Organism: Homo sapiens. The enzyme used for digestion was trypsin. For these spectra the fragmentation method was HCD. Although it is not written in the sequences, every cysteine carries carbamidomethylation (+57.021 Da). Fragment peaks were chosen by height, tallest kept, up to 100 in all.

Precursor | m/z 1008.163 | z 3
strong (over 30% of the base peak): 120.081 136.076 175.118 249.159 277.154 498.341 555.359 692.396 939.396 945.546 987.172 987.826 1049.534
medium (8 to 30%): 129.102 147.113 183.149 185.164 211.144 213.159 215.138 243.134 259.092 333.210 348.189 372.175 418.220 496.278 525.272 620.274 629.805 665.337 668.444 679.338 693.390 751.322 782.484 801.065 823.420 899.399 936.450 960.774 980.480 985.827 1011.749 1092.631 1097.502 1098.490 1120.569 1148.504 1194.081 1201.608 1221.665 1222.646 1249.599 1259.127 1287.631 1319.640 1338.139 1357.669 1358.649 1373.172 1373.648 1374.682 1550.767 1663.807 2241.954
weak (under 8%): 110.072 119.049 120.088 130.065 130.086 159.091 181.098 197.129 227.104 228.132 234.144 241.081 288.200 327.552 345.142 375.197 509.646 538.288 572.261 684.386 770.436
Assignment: YLATGDFGGNLHIWN[Deamidated]LEAPEMPVYSVK, high, 95%
Modified residues: deamidation on N15
Calculated monoisotopic mass: 3021.4582 Da
Protein: Dynein axonemal assembly factor 10 (DNAAF10, Q96MX6)
Residues: 82-108
Measured neutral mass: 3021.467 Da
Order not shown by the fragments: Y1-L2, F7-I13, W14-L16, P19-M21, P22-V23, S25-V26
Fragment ions: a2 (249.16) | y9 (1049.53) | Imm-Y (136.08) | b2 (277.15) | y6 (692.40) | Imm-F (120.08) | y10 (1120.57) | y25^2 (1373.65) | y9^2 (525.27) | b3 (348.19) | y11 (1249.60) | y14 (1663.81) | y23^2 (1287.63) | y24^2 (1338.14) | y22^2 (1259.13) | y21^2 (1201.61) | y4 (496.28) | y1-H2O (129.10) | y1 (147.11) | y3 (333.21) | internal-ATGD (345.14) | y1-NH3 (130.09) | Imm-H (110.07) | Imm-W (159.09)